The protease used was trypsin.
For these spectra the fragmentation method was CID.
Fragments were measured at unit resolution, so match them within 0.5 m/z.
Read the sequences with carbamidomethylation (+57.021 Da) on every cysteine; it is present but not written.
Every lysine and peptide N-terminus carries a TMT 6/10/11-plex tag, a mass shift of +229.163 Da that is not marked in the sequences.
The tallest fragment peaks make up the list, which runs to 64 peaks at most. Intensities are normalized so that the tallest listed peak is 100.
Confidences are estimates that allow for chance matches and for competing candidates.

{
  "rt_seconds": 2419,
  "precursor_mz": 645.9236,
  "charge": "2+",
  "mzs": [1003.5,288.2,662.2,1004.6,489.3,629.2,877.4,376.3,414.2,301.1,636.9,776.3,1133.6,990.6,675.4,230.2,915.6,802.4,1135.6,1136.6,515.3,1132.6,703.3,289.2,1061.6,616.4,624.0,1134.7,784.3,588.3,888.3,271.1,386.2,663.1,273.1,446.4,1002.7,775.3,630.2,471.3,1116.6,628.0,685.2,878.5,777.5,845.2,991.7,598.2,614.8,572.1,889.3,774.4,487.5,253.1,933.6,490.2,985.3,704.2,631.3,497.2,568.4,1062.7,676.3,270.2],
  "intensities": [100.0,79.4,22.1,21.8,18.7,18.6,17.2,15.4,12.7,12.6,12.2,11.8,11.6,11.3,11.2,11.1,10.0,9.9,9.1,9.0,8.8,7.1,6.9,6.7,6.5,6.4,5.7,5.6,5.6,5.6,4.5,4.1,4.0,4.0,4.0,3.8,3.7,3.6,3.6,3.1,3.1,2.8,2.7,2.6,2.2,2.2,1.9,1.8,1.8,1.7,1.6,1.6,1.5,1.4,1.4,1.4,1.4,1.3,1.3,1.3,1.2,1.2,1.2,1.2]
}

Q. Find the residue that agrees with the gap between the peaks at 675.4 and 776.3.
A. It works out to 100.9, which fits threonine (T) (residue mass 101.0).

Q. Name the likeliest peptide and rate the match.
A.
* ALTTSVLK - 99%

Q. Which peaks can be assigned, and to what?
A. a1 (273.1) | b1 (301.1) | y1 (376.3) | a2 (386.2) | b2 (414.2) | y2-18 (471.3) | y2 (489.3) | y2 isotope (490.2) | b3 (515.3) | b4 (616.4) | prec-18^2 (636.9) | y4 (675.4) | y4 isotope (676.3) | b5 (703.3) | b5 isotope (704.2) | y5 (776.3) | y5 isotope (777.5) | b6-18 (784.3) | b6 (802.4) | y6 (877.4) | y6 isotope (878.5) | b7 (915.6) | y7 (990.6) | y7 isotope (991.7)

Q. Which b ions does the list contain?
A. b1, b2, b3, b4, b5, b6 and b7.

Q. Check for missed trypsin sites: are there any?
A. None were missed.

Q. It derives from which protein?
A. CD81 antigen (CD81, P60033), residues 164 to 171.

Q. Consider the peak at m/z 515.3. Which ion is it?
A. mz=515.3; ion=b3; description=the first 3 residues (ALT), charge 1+